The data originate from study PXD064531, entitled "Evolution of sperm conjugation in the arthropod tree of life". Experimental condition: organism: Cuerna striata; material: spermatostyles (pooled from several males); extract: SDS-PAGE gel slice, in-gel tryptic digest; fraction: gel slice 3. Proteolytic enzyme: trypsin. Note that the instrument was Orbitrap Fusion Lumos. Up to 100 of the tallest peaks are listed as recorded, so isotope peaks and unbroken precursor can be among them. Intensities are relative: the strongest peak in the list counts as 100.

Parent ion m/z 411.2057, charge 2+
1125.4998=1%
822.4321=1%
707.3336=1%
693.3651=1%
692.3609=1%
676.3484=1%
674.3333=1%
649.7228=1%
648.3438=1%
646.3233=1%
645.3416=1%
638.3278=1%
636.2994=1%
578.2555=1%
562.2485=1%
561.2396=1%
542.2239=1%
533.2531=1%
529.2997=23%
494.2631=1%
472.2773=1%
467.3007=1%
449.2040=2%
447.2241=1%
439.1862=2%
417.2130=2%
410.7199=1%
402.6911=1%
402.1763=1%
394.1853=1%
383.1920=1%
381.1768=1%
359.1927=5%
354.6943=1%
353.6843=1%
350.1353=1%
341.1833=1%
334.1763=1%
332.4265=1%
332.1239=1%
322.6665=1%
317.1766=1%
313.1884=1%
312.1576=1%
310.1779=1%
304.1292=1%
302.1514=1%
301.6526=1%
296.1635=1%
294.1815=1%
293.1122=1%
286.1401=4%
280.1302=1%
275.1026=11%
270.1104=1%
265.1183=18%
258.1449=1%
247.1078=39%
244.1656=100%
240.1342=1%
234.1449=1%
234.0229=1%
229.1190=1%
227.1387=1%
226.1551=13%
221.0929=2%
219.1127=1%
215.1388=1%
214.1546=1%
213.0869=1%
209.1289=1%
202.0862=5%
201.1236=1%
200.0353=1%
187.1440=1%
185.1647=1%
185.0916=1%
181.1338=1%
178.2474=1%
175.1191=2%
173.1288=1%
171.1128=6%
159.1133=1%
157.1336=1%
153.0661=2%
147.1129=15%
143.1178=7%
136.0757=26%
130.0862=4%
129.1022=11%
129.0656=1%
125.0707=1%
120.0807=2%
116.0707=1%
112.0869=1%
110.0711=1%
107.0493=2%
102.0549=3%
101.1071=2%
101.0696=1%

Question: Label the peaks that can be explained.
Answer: 147.1129 y1, 244.1656 y2, 359.1927 y3, 472.2773 y4, 529.2997 y5, 692.3609 y6, 293.1122 b2, 350.1353 b3, 129.1022 y1-18, 130.0862 y1-17, 226.1551 y2-18, 227.1387 y2-17, 341.1833 y3-18, 275.1026 b2-18, 332.1239 b3-18, 102.0549 a1, 265.1183 a2, 402.6911 precursor-17^2+, 143.1178 int. GL-28, 171.1128 int. GL, 185.0916 int. DP-28, 201.1236 int. LD-28, 213.0869 int. DP, 221.0929 int. YG, 229.1190 int. LD, 286.1401 int. GLD, 334.1763 int. YGL, 383.1920 int. GLDP, 449.2040 int. YGLD, 101.1071 imm(K), 136.0757 imm(Y), 693.3651 y6 M+1

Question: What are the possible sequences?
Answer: EYGLDPK, 0.99

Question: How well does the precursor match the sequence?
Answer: The expected m/z is 411.2056, making the error +0.2 ppm.

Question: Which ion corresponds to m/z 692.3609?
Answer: m/z 692.3609 is y6: the last 6 residues (YGLDPK), charge 1+.

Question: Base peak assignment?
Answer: m/z 244.1656 corresponds to y2, i.e. the last 2 residues (PK), charge 1+.

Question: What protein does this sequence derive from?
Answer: fumarate hydratase (g.31433, A0A1B6FTT5, Cuerna arida), residues 103 to 109 (not unique: other genes encoding it, 2).